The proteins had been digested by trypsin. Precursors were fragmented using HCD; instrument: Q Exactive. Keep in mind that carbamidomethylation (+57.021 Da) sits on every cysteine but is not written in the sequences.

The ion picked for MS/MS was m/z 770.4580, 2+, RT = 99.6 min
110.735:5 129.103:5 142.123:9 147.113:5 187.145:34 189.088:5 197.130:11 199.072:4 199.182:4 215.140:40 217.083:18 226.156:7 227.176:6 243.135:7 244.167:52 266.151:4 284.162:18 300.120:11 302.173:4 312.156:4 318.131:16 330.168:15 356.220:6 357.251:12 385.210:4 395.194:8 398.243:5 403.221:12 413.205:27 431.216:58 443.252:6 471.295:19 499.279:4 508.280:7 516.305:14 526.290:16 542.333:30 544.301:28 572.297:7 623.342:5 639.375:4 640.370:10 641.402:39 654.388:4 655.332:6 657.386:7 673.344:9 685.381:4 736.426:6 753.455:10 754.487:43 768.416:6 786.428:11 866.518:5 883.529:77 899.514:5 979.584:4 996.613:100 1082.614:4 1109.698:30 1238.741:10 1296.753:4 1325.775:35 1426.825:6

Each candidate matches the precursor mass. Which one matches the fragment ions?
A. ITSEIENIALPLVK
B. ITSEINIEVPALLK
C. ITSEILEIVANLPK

The peptide is ITSEILEIVANLPK (C).

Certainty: firm
Fragment annotation: 996.613 = y9, 883.529 = y8, 431.216 = b4, 244.167 = y2, 754.487 = y7, 215.140 = b2, 641.402 = y6, 1325.775 = y12, 187.145 = a2, 1109.698 = y10, 542.333 = y5, 544.301 = b5, 413.205 = b4-H2O, 471.295 = y4, 284.162 = b3-H2O, 217.083 = internal SE, 526.290 = b5-H2O, 318.131 = internal TSE, 330.168 = internal SEI, 516.305 = a5, 403.221 = a4, 357.251 = y3, 786.428 = b7, 197.130 = b2-H2O, 300.120 = internal TSE-H2O, 1238.741 = y11, 657.386 = b6, 243.135 = internal EI, 226.156 = y2-H2O, 768.416 = b7-H2O, 1426.825 = y13, 227.176 = internal IL, 356.220 = internal EIL, 443.252 = internal SEIL, 129.103 = y1-H2O, 899.514 = b8, 398.243 = internal IVAN, 189.088 = internal TS, 147.113 = y1, 302.173 = b3, 639.375 = b6-H2O, 312.156 = internal SEI-H2O, 979.584 = y9-NH3, 654.388 = y12-H2O^2, 1296.753 = b12, 199.182 = internal IL-CO, 199.072 = internal SE-H2O